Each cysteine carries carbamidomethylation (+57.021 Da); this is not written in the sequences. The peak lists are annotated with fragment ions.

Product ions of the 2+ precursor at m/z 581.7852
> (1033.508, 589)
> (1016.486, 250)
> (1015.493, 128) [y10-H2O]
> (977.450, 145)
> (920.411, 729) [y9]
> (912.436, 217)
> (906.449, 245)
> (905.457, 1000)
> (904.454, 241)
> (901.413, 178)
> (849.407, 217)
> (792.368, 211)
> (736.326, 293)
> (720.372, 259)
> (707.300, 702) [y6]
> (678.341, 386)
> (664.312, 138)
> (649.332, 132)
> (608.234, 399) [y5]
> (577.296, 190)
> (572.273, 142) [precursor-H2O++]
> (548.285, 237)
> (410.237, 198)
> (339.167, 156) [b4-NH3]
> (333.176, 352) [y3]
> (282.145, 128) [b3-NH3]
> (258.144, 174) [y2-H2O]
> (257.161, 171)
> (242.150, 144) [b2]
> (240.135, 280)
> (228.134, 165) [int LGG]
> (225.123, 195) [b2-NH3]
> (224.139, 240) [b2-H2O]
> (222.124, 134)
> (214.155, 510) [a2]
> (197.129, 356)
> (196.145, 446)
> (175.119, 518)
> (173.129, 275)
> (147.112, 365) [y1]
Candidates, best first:
* QLGGVVCDGEK via the M+1 peak | very likely
Mods: only the fixed ones | Bond coverage: 5 of 10 | Residues the ladder does not order: Q1-L2, G3-V5, C7-D8, G9-E10

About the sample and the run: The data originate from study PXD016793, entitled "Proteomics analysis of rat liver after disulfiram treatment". The sample derives from Rattus norvegicus. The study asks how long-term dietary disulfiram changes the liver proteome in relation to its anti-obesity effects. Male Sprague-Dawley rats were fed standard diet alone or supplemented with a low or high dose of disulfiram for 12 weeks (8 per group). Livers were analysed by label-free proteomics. Sample conditions: strain: Sprague-Dawley; material: liver; treatment: none (standard diet alone); dose: 0 mg/kg body weight; medium: standard diet; time: 12 weeks. Cleaved with trypsin. Acquisition details: instrument Q Exactive, fragmentation HCD.